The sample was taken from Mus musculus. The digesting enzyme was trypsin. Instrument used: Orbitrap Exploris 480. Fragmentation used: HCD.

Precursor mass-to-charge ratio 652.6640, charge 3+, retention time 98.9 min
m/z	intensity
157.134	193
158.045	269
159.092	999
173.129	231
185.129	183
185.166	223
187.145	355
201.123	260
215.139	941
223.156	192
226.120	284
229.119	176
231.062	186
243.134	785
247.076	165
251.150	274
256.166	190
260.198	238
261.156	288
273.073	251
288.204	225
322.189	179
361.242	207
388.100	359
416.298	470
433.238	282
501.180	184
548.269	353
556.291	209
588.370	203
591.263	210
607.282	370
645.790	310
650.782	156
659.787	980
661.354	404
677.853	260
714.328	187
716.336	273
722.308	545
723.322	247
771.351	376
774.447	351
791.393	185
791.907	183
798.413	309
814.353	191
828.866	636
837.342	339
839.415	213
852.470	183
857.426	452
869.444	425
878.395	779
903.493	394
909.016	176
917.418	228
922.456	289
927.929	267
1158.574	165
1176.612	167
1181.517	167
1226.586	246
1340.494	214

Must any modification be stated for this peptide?
Modifications to report: none.

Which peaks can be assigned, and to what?
261.156,y2
433.238,y4
548.269,y5
661.354,y6
798.413,y7
869.444,y8
556.291,y10^2
677.853,y12^2
791.907,y14^2
857.426,y15^2
243.134,b2
1158.574,b10
839.415,b15-18^2
215.139,a2
322.189,internal AHI

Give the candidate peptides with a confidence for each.
LEMDLKDLEAHIDTANK [0.99]

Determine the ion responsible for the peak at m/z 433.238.
The peak at m/z 433.238 belongs to y4, i.e. the last 4 residues (TANK), charge 1+.

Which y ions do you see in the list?
y2, y4, y5, y6, y7, y8, y10, y12, y14 and y15.

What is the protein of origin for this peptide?
Myosin-9 (Myh9, Q8VDD5), residues 1615 to 1631.

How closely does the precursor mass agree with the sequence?
Error in ppm: +1.6 (calculated m/z 652.6629).